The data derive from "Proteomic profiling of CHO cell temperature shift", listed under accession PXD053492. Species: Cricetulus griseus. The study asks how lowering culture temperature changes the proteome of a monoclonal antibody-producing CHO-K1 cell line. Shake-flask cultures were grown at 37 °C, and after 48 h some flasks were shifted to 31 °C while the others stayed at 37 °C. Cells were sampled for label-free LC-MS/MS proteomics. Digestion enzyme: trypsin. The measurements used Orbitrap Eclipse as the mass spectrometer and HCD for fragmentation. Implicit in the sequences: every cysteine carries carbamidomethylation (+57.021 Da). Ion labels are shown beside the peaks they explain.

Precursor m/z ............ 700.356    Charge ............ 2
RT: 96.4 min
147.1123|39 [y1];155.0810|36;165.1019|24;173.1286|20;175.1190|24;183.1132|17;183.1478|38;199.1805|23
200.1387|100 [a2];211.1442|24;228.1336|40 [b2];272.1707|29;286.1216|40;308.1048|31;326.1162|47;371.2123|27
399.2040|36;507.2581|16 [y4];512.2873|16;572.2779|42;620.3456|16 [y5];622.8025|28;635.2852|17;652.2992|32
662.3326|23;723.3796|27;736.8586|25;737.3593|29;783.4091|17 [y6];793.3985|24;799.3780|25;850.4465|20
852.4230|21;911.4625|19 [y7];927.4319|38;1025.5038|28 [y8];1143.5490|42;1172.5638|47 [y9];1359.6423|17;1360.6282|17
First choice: NLFNQYLQMTK
Certainty: very high, 99%
Other possibilities: none
Theoretical neutral mass: 1398.6966 Da
Explained intensity: 27%
Cleavages seen: 7 of 10
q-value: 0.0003
Neutral mass: 1398.697 Da
Specificity: one end was not made by the enzyme